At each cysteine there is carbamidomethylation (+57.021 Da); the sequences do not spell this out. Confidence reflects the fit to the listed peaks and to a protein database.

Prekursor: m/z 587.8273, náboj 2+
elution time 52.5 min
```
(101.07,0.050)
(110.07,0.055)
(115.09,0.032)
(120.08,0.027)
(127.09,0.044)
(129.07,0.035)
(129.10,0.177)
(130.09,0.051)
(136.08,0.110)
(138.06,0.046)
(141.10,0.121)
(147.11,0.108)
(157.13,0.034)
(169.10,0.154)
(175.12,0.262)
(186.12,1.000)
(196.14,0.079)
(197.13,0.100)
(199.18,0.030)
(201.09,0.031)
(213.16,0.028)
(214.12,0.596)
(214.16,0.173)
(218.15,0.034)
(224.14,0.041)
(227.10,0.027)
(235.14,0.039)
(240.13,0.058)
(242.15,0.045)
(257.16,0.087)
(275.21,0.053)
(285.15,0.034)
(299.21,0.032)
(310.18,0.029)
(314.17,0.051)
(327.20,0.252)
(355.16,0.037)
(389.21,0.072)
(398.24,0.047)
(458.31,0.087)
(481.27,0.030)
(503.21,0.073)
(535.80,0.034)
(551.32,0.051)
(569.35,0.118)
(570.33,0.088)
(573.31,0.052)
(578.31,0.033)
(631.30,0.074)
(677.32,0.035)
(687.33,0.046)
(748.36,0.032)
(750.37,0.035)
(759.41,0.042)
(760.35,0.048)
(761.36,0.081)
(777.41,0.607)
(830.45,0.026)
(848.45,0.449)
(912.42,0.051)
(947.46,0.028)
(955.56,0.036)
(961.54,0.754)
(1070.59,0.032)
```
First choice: NVLAPEFEKK
ID confidence: 0.99
Modified residues: none
Calculated mass: 1173.6394 Da
Mass error: +0.6 ppm
Cleavages seen: 6 of 9
Precursor neutral mass: 1173.640 Da
Residues the ladder does not order: N1-V2, P5-E6, F7-E8
Fragment ions: 120.08: immonium F | 129.10: y1-H2O+ | 130.09: y1-NH3+ | 141.10: internal-AP-CO | 147.11: y1+ | 169.10: internal-AP | 186.12: a2+ | 213.16: internal-VL | 214.12: b2+ | 227.10: internal-PE | 275.21: y2+ | 299.21: a3+ | 310.18: b3-NH3+ | 327.20: b3+ | 389.21: y6++ | 398.24: b4+ | 481.27: y8++ | 503.21: internal-PEFE | 551.32: y4+ | 631.30: internal-PEFEK | 759.41: y6-H2O+ | 777.41: y6+ | 848.45: y7+ | 961.54: y8+

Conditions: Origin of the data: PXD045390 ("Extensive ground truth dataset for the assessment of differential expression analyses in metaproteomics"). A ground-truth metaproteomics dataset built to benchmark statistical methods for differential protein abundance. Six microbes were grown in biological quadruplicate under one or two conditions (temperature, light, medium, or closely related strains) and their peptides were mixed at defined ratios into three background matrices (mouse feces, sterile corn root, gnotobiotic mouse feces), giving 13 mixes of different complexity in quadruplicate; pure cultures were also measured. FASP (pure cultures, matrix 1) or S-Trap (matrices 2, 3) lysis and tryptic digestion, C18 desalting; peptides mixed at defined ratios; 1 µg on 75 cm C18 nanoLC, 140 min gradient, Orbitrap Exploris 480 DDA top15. The enzyme used for digestion was trypsin. Run on Orbitrap Exploris 480, fragmented with HCD.